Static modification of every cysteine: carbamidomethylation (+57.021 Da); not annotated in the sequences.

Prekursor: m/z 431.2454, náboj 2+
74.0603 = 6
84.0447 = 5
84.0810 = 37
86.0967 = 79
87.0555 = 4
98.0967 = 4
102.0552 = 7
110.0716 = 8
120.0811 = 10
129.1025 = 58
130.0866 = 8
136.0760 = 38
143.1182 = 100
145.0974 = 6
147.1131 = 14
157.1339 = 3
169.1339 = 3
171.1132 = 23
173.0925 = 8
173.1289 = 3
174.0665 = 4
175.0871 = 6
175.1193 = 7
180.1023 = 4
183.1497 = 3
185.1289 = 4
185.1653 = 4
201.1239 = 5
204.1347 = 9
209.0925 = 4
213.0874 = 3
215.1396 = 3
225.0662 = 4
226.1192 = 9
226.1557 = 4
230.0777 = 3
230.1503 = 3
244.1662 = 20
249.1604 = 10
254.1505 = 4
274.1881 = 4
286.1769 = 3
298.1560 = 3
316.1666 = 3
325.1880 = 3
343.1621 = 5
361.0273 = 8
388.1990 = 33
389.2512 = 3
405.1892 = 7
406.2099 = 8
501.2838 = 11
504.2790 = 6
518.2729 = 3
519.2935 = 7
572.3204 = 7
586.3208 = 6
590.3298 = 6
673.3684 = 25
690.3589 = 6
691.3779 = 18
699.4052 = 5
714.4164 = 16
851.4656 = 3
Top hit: AVTALW(+15.99)GK (99%)
PTMs: oxidation on W6; Calculated mass: 860.4756 Da; Share of listed intensity explained: 68%; Precursor neutral mass: 860.476 Da; Stretches of unproven order: A1-V2
Identified fragments: 147.11 = y1, 204.13 = y2, 406.21 = y3, 519.29 = y4, 590.33 = y5, 691.38 = y6, 171.11 = b2, 129.10 = y1-H2O, 130.09 = y1-NH3, 388.20 = y3-H2O, 501.28 = y4-H2O, 673.37 = y6-H2O, 254.15 = b3-H2O, 325.19 = b4-H2O, 143.12 = a2, 244.17 = a3, 145.10 = internal-TA-CO, 157.13 = internal-AL-CO, 173.09 = internal-TA, 173.13 = internal-VT-CO, 185.13 = internal-AL, 201.12 = internal-VT, 286.18 = internal-TAL, 316.17 = internal-LW(+15.99), 74.06 = imm T, 84.08 = imm K-NH3, 86.10 = imm L/I

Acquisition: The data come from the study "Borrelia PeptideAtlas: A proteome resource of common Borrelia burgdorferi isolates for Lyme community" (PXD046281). Source species: Borreliella burgdorferi. The sample: run type: fraction series; strain: B31-5A4; extract: total proteome, high pH reversed-phase fractionation; fraction: fraction 12.